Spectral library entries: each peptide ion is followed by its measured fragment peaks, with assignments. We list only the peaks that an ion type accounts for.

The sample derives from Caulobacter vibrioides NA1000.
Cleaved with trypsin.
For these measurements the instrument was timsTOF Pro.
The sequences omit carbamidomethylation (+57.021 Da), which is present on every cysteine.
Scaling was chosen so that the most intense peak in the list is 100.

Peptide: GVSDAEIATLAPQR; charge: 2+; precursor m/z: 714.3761
383.202 : 14 (y3-NH3); 400.230 : 54 (y3);
403.144 : 16 (internal SDAE); 412.185 : 4 (b5-H2O);
430.197 : 6 (b5); 471.268 : 49 (y4);
531.239 : 12 (a6); 559.237 : 19 (b6);
584.351 : 31 (y5); 644.321 : 6 (a7);
654.307 : 12 (b7-H2O); 672.319 : 20 (b7);
685.398 : 74 (y6); 725.345 : 4 (b8-H2O);
743.359 : 9 (b8); 756.436 : 100 (y7);
826.393 : 9 (b9-H2O); 844.405 : 5 (b9);
851.507 : 5 (y8-H2O); 869.523 : 36 (y8);
939.476 : 16 (b10-H2O); 998.561 : 14 (y9);
1028.518 : 13 (b11); 1069.594 : 13 (y10);
1184.625 : 4 (y11); 1271.655 : 12 (y12)
P(correct): 99%

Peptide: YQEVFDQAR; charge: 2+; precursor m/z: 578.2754
275.100 : 12 (b2-NH3); 292.129 : 21 (b2);
356.201 : 5 (y3-H2O); 374.212 : 24 (y3);
421.169 : 15 (b3); 489.240 : 21 (y4);
636.310 : 70 (y5); 718.351 : 3 (y6-NH3);
735.377 : 50 (y6); 846.414 : 7 (y7-H2O);
864.421 : 100 (y7); 974.475 : 19 (y8-H2O);
975.456 : 27 (y8-NH3); 992.477 : 12 (y8);
1155.544 : 16 (parent)
P(correct): 99%

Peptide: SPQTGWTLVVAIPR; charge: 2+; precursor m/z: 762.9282
272.171 : 24 (y2); 295.139 : 10 (b3-H2O);
313.145 : 6 (b3); 327.166 : 4 (internal PQT);
345.157 : 6 (internal TGW); 384.185 : 5 (internal PQTG);
385.251 : 7 (y3); 396.186 : 9 (b4-H2O);
414.196 : 29 (b4); 453.213 : 11 (b5-H2O);
456.295 : 25 (y4); 471.215 : 15 (b5);
473.215 : 8 (internal QTGW); 555.360 : 64 (y5);
556.327 : 4 (y10^2); 629.308 : 37 (a6);
639.290 : 7 (b6-H2O); 654.430 : 44 (y6);
657.298 : 16 (b6); 671.312 : 9 (internal PQTGWT);
741.321 : 3 (b7-NH3); 758.353 : 16 (b7);
767.516 : 48 (y7); 850.545 : 5 (y8-H2O);
853.414 : 7 (b8-H2O); 868.562 : 59 (y8);
952.492 : 4 (b9-H2O); 953.480 : 4 (b9-NH3);
1054.637 : 35 (y9); 1111.665 : 50 (y10);
1140.607 : 8 (b11); 1212.709 : 18 (y11);
1340.764 : 4 (y12); 1437.826 : 38 (y13);
1524.853 : 100 (parent)
P(correct): 99%

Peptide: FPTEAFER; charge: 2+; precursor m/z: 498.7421
203.101 : 1 (internal TE-CO); 217.134 : 2 (a2);
231.098 : 2 (internal TE); 245.127 : 5 (b2);
310.140 : 4 (internal PTE-H2O); 328.150 : 2 (internal PTE);
346.176 : 1 (b3); 399.186 : 3 (internal PTEA);
434.203 : 2 (y3-NH3); 451.232 : 11 (y3);
475.217 : 2 (b4); 518.259 : 2 (a5);
522.268 : 32 (y4); 546.254 : 2 (b5);
633.296 : 3 (y5-H2O); 651.309 : 42 (y5);
734.346 : 8 (y6-H2O); 735.325 : 3 (y6-NH3);
752.357 : 90 (y6); 831.397 : 9 (y7-H2O);
849.410 : 100 (y7); 996.480 : 19 (parent)
P(correct): 99%